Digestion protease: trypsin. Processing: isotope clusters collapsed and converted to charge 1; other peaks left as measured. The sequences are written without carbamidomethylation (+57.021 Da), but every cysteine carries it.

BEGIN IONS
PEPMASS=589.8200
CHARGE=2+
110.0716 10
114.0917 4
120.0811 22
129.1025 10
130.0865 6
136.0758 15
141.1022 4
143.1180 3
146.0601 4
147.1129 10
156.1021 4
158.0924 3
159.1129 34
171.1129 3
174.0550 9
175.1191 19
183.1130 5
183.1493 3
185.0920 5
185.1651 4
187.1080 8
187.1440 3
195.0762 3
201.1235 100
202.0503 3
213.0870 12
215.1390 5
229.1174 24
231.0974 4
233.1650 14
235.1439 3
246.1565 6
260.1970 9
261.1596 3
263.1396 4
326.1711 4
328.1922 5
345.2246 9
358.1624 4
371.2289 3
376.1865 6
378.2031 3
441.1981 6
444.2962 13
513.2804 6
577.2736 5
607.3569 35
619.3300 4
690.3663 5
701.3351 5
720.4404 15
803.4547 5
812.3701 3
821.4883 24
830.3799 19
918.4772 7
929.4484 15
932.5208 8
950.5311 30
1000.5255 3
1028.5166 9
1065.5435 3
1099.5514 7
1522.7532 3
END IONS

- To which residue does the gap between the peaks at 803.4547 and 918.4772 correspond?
  Spacing 115.0225 -> aspartate (D), residue mass 115.0269.

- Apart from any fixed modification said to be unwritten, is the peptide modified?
  Negative.

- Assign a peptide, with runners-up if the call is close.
  IFDLATEELK
Conf.: very strong, 99%

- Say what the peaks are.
  147.1129 y1 | 260.1970 y2 | 619.3300 y5 | 690.3663 y6 | 803.4547 y7 | 918.4772 y8 | 1065.5435 y9 | 261.1596 b2 | 376.1865 b3 | 129.1025 y1-H2O | 130.0865 y1-NH3 | 371.2289 y3-H2O | 233.1650 a2 | 120.0811 imm F
Likely also present: DIETLYVVAR/2 at m/z 589.82, with 175.1191 y1 | 229.1174 b2 | 246.1565 y2 | 345.2246 y3 | 358.1624 b3 | 444.2962 y4 | 607.3569 y5 | 720.4404 y6 | 821.4883 y7 | 950.5311 y8